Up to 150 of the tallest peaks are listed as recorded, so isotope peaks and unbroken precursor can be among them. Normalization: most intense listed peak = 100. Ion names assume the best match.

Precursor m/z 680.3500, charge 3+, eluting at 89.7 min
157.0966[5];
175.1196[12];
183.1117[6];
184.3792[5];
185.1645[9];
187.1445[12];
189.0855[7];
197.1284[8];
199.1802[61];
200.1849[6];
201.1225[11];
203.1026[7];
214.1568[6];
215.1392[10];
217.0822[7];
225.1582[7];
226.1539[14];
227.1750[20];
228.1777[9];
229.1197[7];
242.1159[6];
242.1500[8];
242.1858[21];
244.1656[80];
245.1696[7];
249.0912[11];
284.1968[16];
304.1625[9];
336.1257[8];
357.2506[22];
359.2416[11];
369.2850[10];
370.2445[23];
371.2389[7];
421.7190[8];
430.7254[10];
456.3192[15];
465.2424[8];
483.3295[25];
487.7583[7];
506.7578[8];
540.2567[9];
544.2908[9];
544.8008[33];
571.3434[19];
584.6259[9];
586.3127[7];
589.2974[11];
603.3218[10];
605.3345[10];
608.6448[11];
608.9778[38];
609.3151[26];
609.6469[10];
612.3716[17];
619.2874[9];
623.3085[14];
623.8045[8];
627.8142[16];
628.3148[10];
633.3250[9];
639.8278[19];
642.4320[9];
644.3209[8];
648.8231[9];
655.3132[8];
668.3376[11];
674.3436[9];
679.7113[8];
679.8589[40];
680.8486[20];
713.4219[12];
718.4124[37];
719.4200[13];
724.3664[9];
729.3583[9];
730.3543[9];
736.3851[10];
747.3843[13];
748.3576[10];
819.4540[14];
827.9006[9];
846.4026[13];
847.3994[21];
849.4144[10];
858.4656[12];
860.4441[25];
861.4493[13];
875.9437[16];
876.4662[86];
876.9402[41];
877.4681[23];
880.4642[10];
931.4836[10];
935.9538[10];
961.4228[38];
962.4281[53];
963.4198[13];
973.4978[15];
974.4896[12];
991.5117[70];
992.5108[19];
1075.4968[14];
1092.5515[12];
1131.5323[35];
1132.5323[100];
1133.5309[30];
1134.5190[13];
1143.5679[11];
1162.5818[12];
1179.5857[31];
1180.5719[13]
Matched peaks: 225.1582 b2-NH3+ | 226.1539 y2-H2O+ | 242.1858 b2+ | 244.1656 y2+ | 245.1696 y2+ isotope | 357.2506 y3+ | 370.2445 b3+ | 421.7190 b7-H2O++ | 430.7254 b7++ | 456.3192 y4+ | 465.2424 b8-H2O++ | 483.3295 b4+ | 571.3434 y5+ | 612.3716 b5+ | 655.3132 y12-NH3++ | 674.3436 p-H2O+++ | 713.4219 b6+ | 718.4124 y6+ | 719.4200 y6+ isotope | 819.4540 y7+ | 858.4656 y8-H2O+ | 860.4441 b7+ | 861.4493 b7+ isotope | 876.4662 y8+ | 877.4681 y8+ isotope | 973.4978 y9-H2O+ | 991.5117 y9+ | 992.5108 y9+ isotope | 1092.5515 y10+ | 1162.5818 y11-NH3+ | 1179.5857 y11+
Matches:
#1 LKQIETM[+15.9949]STDGTFDVLPK (confidence 0.99)
Chemical formula: C89H147N21O31S; Mass error: -0.5 ppm; Share of listed intensity explained: 36%; Protein: Small ribosomal subunit protein uS2 (rpsB, A0A3E2VI30); Protein positions: 114-131; Taxon: Enterocloster citroniae; Neutral mass: 2038.028 Da; Order not shown by the fragments: L1-K2, P17-K18

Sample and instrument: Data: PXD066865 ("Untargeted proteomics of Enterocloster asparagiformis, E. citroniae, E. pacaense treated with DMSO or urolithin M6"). The sample: material: cell lysate; treatment: vehicle (DMSO); time: 4 h. The peptides result from digestion with trypsin. Spectrometer: Orbitrap Fusion.